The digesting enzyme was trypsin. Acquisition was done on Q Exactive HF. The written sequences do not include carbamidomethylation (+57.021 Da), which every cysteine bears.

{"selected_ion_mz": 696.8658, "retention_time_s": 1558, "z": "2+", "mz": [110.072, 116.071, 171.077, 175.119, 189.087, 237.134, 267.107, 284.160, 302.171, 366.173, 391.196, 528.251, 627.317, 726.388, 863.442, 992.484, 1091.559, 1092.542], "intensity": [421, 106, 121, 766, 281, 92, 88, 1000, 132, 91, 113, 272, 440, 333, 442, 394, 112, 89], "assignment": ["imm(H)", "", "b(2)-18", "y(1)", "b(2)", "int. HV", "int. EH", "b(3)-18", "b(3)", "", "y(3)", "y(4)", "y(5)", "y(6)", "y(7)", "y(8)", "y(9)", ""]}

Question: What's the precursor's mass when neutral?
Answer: 1391.717 Da, obtained as 2 × (m/z − 1.00728).

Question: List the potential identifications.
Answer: STLVEHVVHTDR
Probability correct: 99%